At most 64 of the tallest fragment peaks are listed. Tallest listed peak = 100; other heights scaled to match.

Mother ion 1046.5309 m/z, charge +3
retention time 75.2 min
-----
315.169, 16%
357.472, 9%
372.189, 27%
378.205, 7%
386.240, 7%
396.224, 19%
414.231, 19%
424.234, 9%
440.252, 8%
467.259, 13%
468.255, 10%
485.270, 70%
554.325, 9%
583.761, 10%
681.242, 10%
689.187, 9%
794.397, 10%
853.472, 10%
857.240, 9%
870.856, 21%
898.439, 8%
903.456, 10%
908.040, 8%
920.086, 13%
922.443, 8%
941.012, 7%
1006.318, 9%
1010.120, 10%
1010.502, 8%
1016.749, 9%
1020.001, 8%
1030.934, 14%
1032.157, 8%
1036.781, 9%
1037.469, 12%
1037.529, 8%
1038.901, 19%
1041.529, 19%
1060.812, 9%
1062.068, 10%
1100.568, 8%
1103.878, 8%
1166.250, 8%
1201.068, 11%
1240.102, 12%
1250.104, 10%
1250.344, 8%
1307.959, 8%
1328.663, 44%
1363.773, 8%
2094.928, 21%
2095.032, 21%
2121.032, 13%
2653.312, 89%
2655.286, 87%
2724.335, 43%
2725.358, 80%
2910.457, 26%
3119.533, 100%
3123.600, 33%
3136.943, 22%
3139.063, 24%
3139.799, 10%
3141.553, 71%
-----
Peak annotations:
315.169	b3
372.189	int(NSVA)
386.240	a4
396.224	b4-18
414.231	b4
467.259	b5-18
468.255	b5-17
485.270	b5
554.325	y9^2
853.472	b9
1250.104	y21^2
2653.312	y23
2724.335	y24
2725.358	y24+i
2910.457	y26
First choice: INSVAPGTIYSETAFSNYDYLTKDLLNK
Est. probability: 0.90
Alternatives: none
Modifications: none; Formula: C142H217N33O47; Mass error: +3.3 ppm; Explained intensity: 35%; From protein: Peroxisomal trans-2-enoyl-CoA reductase (PECR, A0AAA9TJG9); Location: 218-245; Protein's organism: Bos taurus

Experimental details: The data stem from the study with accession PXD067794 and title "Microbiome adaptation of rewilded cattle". Derived from Bos taurus. The sample: material: feces; setting: rewilded free-ranging herd, forest and coastal foraging; extract: microbial cell protein, in-gel tryptic digest. Digestion was done with trypsin. The mass spectrometer used for acquisition was timsTOF Pro.